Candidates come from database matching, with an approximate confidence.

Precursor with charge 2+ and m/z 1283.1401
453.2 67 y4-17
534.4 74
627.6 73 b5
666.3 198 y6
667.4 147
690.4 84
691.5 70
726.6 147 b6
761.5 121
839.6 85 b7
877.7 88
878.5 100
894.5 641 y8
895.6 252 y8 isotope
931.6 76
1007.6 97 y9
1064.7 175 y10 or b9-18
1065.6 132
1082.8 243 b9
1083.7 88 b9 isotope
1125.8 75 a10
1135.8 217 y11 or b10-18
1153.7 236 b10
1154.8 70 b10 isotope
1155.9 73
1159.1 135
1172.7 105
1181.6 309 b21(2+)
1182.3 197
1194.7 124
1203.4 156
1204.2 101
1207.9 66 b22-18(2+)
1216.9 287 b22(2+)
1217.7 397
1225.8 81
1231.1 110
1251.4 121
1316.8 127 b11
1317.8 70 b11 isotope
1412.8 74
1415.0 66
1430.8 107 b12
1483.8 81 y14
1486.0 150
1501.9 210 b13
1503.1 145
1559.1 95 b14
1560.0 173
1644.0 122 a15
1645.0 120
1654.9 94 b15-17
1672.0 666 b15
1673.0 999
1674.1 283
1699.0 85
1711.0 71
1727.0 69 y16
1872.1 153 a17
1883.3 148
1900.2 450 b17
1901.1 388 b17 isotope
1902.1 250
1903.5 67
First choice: RLEVEVLNEAYNAGLPMPVQHAD
ID confidence: near certain, 99%
Explained intensity: 54%
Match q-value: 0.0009
From protein: Chorismate mutase subfamily protein (ACA1_187750, L8GTD0)
Residues whose order the peaks leave open: R1-E5, N8-E9, P16-M17, P18-H21

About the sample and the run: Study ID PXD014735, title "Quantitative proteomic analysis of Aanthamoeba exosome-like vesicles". The sample was taken from Acanthamoeba castellanii. EVs isolated from cell-free PYG culture medium by centrifugation and exosome isolation reagent; 10 µg protein reduced, alkylated, trypsin digested in solution, desalted; nanoLC-LTQ-Orbitrap, CID, label-free. Experimental condition: strain: ATCC 30010; material: extracellular vesicles from culture supernatant; medium: PYG medium (proteose peptone yeast extract glucose); extract: exosome-like vesicle protein, trypsin digest, desalted. Digestion was done with trypsin. Tandem mass spectra were obtained on LTQ Orbitrap by means of CID fragmentation. Fragment m/z values are accurate only to about 0.5.